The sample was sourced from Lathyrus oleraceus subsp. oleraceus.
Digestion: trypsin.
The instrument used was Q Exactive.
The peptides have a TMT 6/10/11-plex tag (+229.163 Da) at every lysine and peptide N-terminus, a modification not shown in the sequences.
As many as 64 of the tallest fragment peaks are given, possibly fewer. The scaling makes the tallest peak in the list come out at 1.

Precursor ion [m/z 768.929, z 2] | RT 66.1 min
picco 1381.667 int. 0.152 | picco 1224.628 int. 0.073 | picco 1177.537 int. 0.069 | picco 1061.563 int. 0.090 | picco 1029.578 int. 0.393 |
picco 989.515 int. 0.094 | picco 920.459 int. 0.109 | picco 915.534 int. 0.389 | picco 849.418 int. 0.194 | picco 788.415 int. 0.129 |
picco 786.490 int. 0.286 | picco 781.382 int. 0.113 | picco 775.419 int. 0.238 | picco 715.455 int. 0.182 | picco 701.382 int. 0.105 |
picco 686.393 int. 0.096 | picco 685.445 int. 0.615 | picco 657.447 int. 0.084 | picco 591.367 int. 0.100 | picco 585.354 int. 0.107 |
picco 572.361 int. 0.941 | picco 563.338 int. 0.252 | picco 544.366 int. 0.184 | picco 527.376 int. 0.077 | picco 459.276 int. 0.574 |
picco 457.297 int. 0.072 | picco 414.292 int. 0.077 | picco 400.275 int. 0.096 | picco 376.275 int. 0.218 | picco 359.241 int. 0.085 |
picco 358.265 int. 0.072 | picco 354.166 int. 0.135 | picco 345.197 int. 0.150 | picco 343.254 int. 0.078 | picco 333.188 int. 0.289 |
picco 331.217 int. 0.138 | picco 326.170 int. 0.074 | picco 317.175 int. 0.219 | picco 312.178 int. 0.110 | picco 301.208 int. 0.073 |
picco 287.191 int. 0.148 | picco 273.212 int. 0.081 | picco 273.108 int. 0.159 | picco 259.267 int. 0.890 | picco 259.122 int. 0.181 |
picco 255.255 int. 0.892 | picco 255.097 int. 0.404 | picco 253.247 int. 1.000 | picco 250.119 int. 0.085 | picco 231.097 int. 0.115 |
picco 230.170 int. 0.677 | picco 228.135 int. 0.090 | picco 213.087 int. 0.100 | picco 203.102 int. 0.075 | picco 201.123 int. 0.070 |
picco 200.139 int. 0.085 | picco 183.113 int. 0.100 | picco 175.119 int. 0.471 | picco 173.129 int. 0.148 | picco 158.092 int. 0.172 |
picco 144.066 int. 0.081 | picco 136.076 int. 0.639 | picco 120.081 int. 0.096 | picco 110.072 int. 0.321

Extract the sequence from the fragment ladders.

Neutral mass 1535.843 Da (precursor m/z 768.929, 2+).

b series, read from the N-terminus, beginning at a proton (1.007):
b1 331.217: +330.210 = T with the terminal +229.16
b2 459.276: +128.059 = Q
b3 572.361: +113.085 = L/I
b4 685.445: +113.084 = L/I
b5 786.490: +101.045 = T
b6 915.534: +129.044 = E
b7 1029.578: +114.044 = N
Gap between the last b ion and the whole peptide (MH+, less water): 489.26 = residues not identified by this step

From these steps alone: TQLLTEN<489.26>. L is written for L/I.

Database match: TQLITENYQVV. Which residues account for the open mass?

Gap 489.26 -> YQVV (489.259)
The peptide's calculated mass is 1535.840 Da.

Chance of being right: 99%
Assigned peaks: 572.36 (b3), 230.17 (intact tag), 136.08 (Y immonium), 685.45 (b4), 459.28 (b2), 1029.58 (b7), 915.53 (b6), 786.49 (b5), 544.37 (a3), 331.22 (b1), 657.45 (a4)